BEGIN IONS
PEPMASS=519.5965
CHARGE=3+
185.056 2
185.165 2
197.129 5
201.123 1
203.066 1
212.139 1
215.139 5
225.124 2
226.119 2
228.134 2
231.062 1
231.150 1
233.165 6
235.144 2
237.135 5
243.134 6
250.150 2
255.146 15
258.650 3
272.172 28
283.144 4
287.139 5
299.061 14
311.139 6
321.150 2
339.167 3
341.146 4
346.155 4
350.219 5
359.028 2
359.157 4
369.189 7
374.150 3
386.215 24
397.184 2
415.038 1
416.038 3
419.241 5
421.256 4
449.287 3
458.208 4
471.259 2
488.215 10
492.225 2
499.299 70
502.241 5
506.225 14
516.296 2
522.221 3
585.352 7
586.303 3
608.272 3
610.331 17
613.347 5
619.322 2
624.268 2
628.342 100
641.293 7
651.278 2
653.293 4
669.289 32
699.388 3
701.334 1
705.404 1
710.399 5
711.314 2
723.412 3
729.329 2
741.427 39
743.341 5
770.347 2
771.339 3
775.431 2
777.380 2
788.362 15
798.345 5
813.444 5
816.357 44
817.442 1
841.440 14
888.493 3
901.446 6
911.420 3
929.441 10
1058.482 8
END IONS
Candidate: DDKFYFLELNPR - high, 99%
Share of listed intensity explained: 74%
Cleavages seen: 9 of 11
Protein: Acetyl-CoA carboxylase, mitochondrial (HFA1, P32874)
Taxon: Saccharomyces cerevisiae
Measured neutral mass: 1555.768 Da
Fragment matches: 272.172 y2, 386.215 y3, 499.299 y4, 250.150 y4++, 628.342 y5, 741.427 y6, 888.493 y7, 231.062 b2, 359.157 b3, 506.225 b4, 669.289 b5, 816.357 b6, 929.441 b7, 1058.482 b8, 255.146 y2-NH3, 369.189 y3-NH3, 610.331 y5-H2O, 723.412 y6-H2O, 341.146 b3-H2O, 488.215 b4-H2O, 651.278 b5-H2O, 798.345 b6-H2O, 203.066 a2, 641.293 a5, 788.362 a6, 901.446 a7, 215.139 int LE-CO, 225.124 int LE-H2O, 228.134 int LN, 243.134 int LE, 283.144 int FY-CO, 311.139 int FY, 458.208 int FYF, 586.303 int KFYF

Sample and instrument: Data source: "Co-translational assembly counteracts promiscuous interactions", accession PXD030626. The sample material stems from Saccharomyces cerevisiae. Strep-Tactin affinity pull-down eluates reduced (TCEP), alkylated (IAA), S-trap tryptic digestion, OASIS desalting; nano-LC C18 (50 cm) 90 min gradient, data-dependent HCD on Orbitrap Fusion Lumos. Conditions of this sample: material: affinity pull-down eluate. The protease used was trypsin. What were the spectra measured on? Orbitrap Fusion Lumos. Fragment m/z values are singly charged equivalents where a charge could be assigned, and as recorded otherwise.